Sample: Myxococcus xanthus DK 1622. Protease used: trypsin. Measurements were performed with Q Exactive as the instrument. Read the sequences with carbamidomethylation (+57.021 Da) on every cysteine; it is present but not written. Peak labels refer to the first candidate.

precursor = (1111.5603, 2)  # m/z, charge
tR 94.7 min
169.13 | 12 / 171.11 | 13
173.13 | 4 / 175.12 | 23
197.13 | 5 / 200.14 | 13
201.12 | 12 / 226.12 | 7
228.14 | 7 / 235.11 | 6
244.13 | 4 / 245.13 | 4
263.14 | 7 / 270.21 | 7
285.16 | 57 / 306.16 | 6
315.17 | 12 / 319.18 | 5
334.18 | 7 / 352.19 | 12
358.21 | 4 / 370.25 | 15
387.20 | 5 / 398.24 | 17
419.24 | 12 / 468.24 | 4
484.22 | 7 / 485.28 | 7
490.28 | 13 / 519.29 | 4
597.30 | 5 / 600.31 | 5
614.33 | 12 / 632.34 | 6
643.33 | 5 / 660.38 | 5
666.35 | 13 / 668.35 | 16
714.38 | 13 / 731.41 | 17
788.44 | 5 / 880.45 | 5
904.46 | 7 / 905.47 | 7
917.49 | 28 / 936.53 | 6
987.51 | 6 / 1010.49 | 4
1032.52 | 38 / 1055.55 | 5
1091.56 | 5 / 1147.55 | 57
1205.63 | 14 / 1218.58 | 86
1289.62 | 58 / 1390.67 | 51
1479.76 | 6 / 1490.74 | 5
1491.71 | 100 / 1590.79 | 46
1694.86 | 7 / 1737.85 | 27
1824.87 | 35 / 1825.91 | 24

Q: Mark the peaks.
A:
  175.12 y(1)
  306.16 y(2)
  419.24 y(3)
  490.28 y(4)
  660.38 y(6)
  788.44 y(7)
  917.49 y(8)
  1032.52 y(9)
  1147.55 y(10)
  1218.58 y(11)
  1289.62 y(12)
  1390.67 y(13)
  1491.71 y(14)
  1590.79 y(15)
  1737.85 y(16)
  1824.87 y(17)
  171.11 b(2)
  285.16 b(3)
  398.24 b(4)
  485.28 b(5)
  632.34 b(6)
  731.41 b(7)
  468.24 b(5)-NH3
  614.33 b(6)-H2O
  714.38 b(7)-NH3
  987.51 b(10)-NH3
  370.25 a(4)
  173.13 int(IS-CO)
  200.14 int(LN-CO)
  201.12 int(IS)
  226.12 int(TAA-H2O)
  228.14 int(LN)
  235.11 int(SF)
  244.13 int(TAA)
  245.13 int(LM)
  315.17 int(NIS)
  334.18 int(SFV)

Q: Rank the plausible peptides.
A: GLNISFVTTAAN(+0.98)DEQGLALMR
Conf.: firm